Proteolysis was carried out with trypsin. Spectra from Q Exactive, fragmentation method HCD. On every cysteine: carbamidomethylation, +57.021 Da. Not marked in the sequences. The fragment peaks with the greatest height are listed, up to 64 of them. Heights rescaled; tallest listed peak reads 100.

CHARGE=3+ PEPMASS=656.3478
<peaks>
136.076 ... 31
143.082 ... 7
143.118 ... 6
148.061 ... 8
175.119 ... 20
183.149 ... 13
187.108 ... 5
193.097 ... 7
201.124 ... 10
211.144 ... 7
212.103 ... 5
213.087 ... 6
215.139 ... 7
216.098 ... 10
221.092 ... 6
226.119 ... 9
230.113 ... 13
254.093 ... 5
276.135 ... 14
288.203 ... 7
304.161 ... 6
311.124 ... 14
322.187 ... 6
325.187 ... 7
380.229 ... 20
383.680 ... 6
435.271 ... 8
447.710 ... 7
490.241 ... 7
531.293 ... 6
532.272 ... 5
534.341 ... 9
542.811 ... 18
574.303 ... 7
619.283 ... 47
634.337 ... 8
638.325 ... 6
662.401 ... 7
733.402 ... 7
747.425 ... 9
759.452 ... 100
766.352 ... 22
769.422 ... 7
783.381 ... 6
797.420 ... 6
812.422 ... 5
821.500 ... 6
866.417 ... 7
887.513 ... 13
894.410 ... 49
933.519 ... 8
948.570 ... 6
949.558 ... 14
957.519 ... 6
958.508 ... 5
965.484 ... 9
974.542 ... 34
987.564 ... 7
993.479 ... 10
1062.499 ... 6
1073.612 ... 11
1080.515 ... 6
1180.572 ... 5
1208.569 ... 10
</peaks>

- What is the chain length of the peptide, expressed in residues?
  16 residues.

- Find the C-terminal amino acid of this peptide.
  R = arginine.

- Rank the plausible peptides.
  REGFEFQVSQPQVIFR
Probability: 0.90

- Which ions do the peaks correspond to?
  y_6 759.45 | b_7 894.41 | b_5 619.28 | y_8 974.54 | b_6 766.35 | y_6(2+) 380.23 | y_1 175.12 | internal FQ 276.14 | y_7 887.51 | y_9 1073.61 | b_8 993.48 | b_10 1208.57 | internal SQ 216.10 | internal QP 226.12 | a_8 965.48 | y_4 534.34 | y_3 435.27 | a_7 866.42 | internal PQV 325.19 | b_7(2+) 447.71 | y_5 662.40 | b_4 490.24 | y_2 322.19 | y_8-NH3 957.52 | b_6(2+) 383.68 | b_9-H2O 1062.50 | b_9 1080.52 | internal VS 187.11 | a_10 1180.57